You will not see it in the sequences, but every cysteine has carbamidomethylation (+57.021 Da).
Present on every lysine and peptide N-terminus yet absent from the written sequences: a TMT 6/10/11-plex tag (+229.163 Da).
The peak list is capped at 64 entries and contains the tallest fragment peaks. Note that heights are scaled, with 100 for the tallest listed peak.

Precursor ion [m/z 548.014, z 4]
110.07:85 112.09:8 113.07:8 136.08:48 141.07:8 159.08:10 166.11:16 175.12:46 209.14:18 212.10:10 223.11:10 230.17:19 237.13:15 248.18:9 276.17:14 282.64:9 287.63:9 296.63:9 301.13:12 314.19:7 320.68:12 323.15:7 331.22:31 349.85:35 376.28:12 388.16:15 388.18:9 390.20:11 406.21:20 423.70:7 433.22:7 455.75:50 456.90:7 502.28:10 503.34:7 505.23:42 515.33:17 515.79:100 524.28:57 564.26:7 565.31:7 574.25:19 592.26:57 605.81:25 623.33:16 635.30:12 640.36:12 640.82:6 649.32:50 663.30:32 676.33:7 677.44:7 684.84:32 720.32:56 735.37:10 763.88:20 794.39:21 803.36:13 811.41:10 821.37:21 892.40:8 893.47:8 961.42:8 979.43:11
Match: CDSAGTASYHVGNPPDRR
Conf.: 99%
Chemical formula: C87[13C]4H142N29[15N]O31S
Theoretical neutral mass: 2188.0283 Da
Explained intensity: 81%
Observed mass: 2188.027 Da
Stretches of unproven order: G12-N13, P14-D16
Marked peaks:
110.07 → imm H
112.09 → imm R-NH3
136.08 → imm Y
141.07 → int SA-H2O
159.08 → int SA
166.11 → y2²⁺
175.12 → y1
209.14 → int HV-CO
212.10 → int NP
230.17 → cleaved tag
237.13 → int HV
301.13 → int YH
314.19 → y2-NH3
320.68 → y5²⁺
331.22 → y2
349.85 → y9³⁺
388.16 → int SYH
390.20 → b1
406.21 → y7²⁺
433.22 → y11³⁺
455.75 → y8²⁺
456.90 → y12³⁺
505.23 → b2
524.28 → y9²⁺
564.26 → a3
574.25 → b3-H2O
592.26 → b3
605.81 → y10²⁺
623.33 → y5-NH3
635.30 → a4
640.36 → y5
640.82 → y11-NH3²⁺
649.32 → y11²⁺
663.30 → b4
676.33 → y12-NH3²⁺
684.84 → y12²⁺
720.32 → b5
735.37 → y13²⁺
763.88 → y14²⁺
794.39 → y7-NH3
803.36 → b6-H2O
811.41 → y7
821.37 → b6
892.40 → b7
893.47 → y8-NH3
961.42 → b8-H2O
979.43 → b8

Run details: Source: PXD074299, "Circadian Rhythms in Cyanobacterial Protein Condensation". Taxonomy: Synechococcus elongatus PCC 7942 = FACHB-805. Sample details: strain: PCC 7942; time: dawn; extract: soluble supernatant fraction. The protease here was trypsin. The fragmentation method was HCD, and the measurements were made on Orbitrap Fusion Lumos.